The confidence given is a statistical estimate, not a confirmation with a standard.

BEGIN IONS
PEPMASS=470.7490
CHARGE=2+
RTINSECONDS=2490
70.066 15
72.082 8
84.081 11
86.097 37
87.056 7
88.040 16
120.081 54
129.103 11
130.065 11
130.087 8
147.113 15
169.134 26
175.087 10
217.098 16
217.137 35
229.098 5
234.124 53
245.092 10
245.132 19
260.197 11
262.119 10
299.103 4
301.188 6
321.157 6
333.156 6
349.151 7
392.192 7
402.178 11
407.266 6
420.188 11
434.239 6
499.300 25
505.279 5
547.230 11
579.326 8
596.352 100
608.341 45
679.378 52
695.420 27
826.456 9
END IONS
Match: NFAGGSFIK
How sure: 99%
Precursor mass error: +2.2 ppm
Intensity explained: 46%
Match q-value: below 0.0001
From protein: TldD/PmbA family protein (FUT82_12645, A0A0B7GX77)
Protein positions: 268-276
Observed mass: 939.483 Da
Assignments: 84.081 is immonium K-NH3 | 86.097 is immonium L/I | 87.056 is a1 | 120.081 is immonium F | 129.103 is y1-H2O | 130.087 is y1-NH3 | 147.113 is y1 | 234.124 is a2 | 245.092 is b2-NH3 | 260.197 is y2 | 262.119 is b2 | 333.156 is b3 | 349.151 is int. GGSF | 407.266 is y3 | 608.341 is y6 | 679.378 is y7
Probable second peptide in the scan: IMVPPNIR, 2+, precursor 470.28. Ions: 245.132 is b2 | 499.300 is y4 | 596.352 is y5 | 695.420 is y6 | 826.456 is y7

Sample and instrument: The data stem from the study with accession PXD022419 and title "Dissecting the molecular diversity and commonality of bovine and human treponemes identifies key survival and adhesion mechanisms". Cleavage enzyme: trypsin. Spectra from Q Exactive.